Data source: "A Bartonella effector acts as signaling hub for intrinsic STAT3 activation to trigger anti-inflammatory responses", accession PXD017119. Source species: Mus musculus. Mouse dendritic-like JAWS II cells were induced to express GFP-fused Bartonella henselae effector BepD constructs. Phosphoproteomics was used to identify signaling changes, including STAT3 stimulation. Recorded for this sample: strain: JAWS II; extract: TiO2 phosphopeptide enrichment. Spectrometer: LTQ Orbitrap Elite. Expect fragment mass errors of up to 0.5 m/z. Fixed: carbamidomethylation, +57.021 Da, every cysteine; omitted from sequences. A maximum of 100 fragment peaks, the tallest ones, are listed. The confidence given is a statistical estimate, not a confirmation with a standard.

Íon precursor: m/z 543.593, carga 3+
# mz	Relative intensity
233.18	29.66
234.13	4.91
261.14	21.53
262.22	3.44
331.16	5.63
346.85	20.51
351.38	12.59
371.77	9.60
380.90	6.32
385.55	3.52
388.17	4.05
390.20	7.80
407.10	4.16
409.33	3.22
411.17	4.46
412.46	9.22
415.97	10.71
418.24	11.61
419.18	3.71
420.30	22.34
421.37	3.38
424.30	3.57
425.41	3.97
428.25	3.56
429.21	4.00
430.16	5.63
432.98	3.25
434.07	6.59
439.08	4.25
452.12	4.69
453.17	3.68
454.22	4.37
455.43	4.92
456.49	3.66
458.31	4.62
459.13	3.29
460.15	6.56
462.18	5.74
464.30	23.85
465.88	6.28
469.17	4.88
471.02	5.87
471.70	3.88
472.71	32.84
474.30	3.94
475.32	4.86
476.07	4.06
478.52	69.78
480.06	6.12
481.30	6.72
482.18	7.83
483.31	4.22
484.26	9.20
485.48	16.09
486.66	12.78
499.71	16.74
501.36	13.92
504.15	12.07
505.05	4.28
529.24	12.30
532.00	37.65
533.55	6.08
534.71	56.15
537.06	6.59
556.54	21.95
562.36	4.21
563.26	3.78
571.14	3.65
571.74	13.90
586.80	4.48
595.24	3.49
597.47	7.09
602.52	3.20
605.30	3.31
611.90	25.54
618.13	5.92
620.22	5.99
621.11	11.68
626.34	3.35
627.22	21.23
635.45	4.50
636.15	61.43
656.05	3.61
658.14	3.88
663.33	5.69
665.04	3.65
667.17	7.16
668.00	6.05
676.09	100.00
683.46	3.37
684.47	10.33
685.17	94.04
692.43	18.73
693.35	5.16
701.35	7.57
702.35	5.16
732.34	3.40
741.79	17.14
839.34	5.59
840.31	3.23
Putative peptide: FLEQSRS(ph)PSVSPSK (75%) or FLEQSRSPSVS(ph)PSK (10%) or FLEQS(ph)RSPSVSPSK (10%)
From protein: Syndetin (Vps50, Q8CI71); Location: 488-501; Species: Mus musculus; Observed mass: 1627.757 Da
Interpreted peaks (first sequence): a2 = 233.18, b2 = 261.14, y3 = 331.16, y7^2+ = 351.38, b3 = 390.20, b7-H3PO4^2+ = 415.97, y4 = 418.24, y4 M+1 = 419.18, b5 = 605.30, y12-H3PO4^2+ = 636.15, y12^2+ = 685.17, y13-H3PO4^2+ = 692.43, y7 = 701.35, b13^2+ or y13^2+ = 741.79